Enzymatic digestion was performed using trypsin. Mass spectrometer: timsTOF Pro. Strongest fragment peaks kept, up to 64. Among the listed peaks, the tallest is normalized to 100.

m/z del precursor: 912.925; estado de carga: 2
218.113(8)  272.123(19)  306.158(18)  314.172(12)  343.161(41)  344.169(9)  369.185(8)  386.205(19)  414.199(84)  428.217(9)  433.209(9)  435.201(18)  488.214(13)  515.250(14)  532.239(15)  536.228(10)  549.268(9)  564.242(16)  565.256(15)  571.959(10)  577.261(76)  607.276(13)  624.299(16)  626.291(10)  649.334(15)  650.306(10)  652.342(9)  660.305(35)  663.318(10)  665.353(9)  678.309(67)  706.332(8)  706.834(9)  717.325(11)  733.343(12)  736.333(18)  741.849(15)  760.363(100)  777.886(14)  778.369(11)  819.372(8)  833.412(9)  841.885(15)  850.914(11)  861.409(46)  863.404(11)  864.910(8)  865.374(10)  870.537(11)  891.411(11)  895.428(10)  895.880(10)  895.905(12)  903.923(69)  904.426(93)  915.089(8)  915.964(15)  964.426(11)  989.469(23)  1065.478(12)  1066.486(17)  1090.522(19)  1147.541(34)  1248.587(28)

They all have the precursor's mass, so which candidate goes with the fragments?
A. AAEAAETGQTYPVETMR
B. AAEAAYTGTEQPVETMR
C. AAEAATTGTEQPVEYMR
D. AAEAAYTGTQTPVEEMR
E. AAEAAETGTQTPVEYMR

Answer: D
How many b and y ions does each candidate match? 8 for A, 13 for B, 8 for C, 20 for D and 8 for E.

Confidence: 0.99
Fragment matches:
b3: 272.123
y2: 306.158
b4: 343.161
a5: 386.205
b5: 414.199
y3: 435.201
a6: 549.268
y4: 564.242
b6: 577.261
b7-H2O: 660.305
y5: 663.318
b7: 678.309
y12^2: 706.332
y12^2 M+1: 706.834
b8-H2O: 717.325
y13-NH3^2: 733.343
y13^2: 741.849
y6: 760.363
y15^2: 841.885
y7: 861.409
parent-H2O^2: 903.923
parent-NH3^2: 904.426
b10: 964.426
y8: 989.469
b11: 1065.478
y9: 1090.522
y10: 1147.541
y11: 1248.587